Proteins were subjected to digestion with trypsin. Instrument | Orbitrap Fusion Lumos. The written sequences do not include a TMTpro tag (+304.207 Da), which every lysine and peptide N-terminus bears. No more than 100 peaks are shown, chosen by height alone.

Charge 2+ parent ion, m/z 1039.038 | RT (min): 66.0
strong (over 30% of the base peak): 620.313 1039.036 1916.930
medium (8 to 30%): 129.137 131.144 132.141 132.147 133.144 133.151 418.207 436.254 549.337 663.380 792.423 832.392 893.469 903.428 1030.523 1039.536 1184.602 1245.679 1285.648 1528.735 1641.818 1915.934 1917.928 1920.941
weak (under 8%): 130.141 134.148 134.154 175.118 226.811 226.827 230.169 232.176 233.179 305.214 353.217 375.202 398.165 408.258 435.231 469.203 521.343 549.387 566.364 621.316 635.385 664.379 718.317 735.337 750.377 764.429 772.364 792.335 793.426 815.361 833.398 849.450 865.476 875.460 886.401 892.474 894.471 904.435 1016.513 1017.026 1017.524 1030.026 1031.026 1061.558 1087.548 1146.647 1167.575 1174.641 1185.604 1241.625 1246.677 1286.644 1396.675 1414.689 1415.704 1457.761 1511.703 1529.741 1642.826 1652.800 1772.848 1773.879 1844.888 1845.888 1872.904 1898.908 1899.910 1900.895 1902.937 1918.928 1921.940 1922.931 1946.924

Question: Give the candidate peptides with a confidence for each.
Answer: MLNETPALAPDGQPYR
Confidence: near certain, 99%

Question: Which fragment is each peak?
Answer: [(129.14, "tag reporter"), (130.14, "tag reporter"), (131.14, "tag reporter"), (132.14, "tag reporter"), (132.15, "tag reporter"), (133.14, "tag reporter"), (133.15, "tag reporter"), (134.15, "tag reporter"), (134.15, "tag reporter"), (175.12, "y1"), (305.21, "whole tag"), (353.22, "int. PALA"), (398.17, "int. PDGQ"), (408.26, "a1"), (418.21, "y3-17"), (435.23, "y3"), (436.25, "b1"), (521.34, "a2"), (549.34, "b2"), (620.31, "y5"), (621.32, "y5 isotope"), (635.39, "a3"), (663.38, "b3"), (664.38, "b3 isotope"), (718.32, "y6-17"), (735.34, "y6"), (764.43, "a4"), (792.42, "b4"), (793.43, "b4 isotope"), (815.36, "y7-17"), (832.39, "y7"), (833.40, "y7 isotope"), (865.48, "a5"), (875.46, "b5-18"), (886.40, "y8-17"), (893.47, "b5"), (894.47, "b5 isotope"), (903.43, "y8"), (904.44, "y8 isotope"), (1016.51, "y9"), (1017.52, "y9 isotope"), (1030.03, "p-18^2+"), (1030.52, "p-17^2+"), (1031.03, "p-17^2+ isotope"), (1039.04, "p^2+"), (1039.54, "p^2+ isotope"), (1061.56, "b7"), (1087.55, "y10"), (1146.65, "a8"), (1167.58, "y11-17"), (1174.64, "b8"), (1184.60, "y11"), (1185.60, "y11 isotope"), (1245.68, "b9"), (1246.68, "b9 isotope"), (1285.65, "y12"), (1286.64, "y12 isotope"), (1396.68, "y13-18"), (1414.69, "y13"), (1415.70, "y13 isotope"), (1457.76, "b11"), (1511.70, "y14-17"), (1528.74, "y14"), (1529.74, "y14 isotope"), (1641.82, "y15"), (1642.83, "y15 isotope"), (1902.94, "b15")]

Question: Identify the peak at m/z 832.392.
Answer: The ion at m/z 832.392 is y7, corresponding to the last 7 residues (PDGQPYR), charge 1+.